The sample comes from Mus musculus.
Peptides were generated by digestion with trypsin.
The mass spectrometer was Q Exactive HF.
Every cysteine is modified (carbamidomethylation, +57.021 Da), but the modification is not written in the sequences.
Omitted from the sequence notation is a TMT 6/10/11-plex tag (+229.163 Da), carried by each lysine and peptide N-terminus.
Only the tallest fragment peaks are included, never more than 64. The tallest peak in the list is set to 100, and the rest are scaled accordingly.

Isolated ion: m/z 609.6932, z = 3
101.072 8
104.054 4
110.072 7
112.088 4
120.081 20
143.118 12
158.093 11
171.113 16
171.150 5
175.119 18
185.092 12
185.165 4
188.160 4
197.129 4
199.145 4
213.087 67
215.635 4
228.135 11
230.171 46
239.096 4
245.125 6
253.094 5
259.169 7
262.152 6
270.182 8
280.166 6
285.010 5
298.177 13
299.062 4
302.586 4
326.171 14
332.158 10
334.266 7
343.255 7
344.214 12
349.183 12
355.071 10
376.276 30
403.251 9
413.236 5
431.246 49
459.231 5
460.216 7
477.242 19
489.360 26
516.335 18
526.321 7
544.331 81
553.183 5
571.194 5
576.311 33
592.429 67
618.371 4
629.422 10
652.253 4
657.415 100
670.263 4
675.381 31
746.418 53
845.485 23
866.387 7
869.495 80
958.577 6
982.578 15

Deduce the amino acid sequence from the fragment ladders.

The uncharged mass of the precursor at m/z 609.6932 (3+) is 1826.058 Da.

y ladder, read from the C-terminal end, beginning with water plus a proton (19.018):
y1 175.119: +156.101 = R
y2 262.152: +87.033 = S
y3 349.183: +87.031 = S
y4 477.242: +128.059 = Q
y5 576.311: +99.069 = V
y6 675.381: +99.070 = V
y7 746.418: +71.037 = A
y8 845.485: +99.067 = V
y9 958.577: +113.092 = L/I
From the last y ion to the intact peptide (MH+): 868.49 = an unresolved gap

Reading from the N-terminal end, the b series starts at a proton (1.007):
b1 344.214: +343.207 = N with the terminal +229.16
b2 431.246: +87.032 = S
b3 544.331: +113.085 = L/I
b4 657.415: +113.084 = L/I
b6 869.495: +212.080 = a gap, perhaps D + P
b7 982.578: +113.083 = L/I

That gives NSLL[212.080 Da]LVAVVQSSR; these steps do not settle the rest. L stands for leucine or isoleucine, which have the same mass.

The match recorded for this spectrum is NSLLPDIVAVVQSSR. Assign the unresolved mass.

212.080 = PD (calculated 212.080)
Peptide mass: 1826.046 Da (calculated).

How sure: 0.99
Ion assignments: 175.119 (y1), 262.152 (y2), 349.183 (y3), 477.242 (y4), 576.311 (y5), 675.381 (y6), 746.418 (y7), 845.485 (y8), 958.577 (y9), 344.214 (b1), 431.246 (b2), 544.331 (b3), 657.415 (b4), 869.495 (b6), 982.578 (b7), 158.093 (y1-NH3), 245.125 (y2-NH3), 332.158 (y3-NH3), 459.231 (y4-H2O), 460.216 (y4-NH3), 413.236 (b2-H2O), 526.321 (b3-H2O), 403.251 (a2), 516.335 (a3), 629.422 (a4), 143.118 (internal VA-CO), 171.113 (internal VA), 171.150 (internal VV-CO), 185.092 (internal PD-CO), 199.145 (internal VV), 213.087 (internal PD), 228.135 (internal VQ), 270.182 (internal VAV), 326.171 (internal LPD), 101.072 (Q immonium), 112.088 (R-NH3 immonium), 230.171 (intact tag)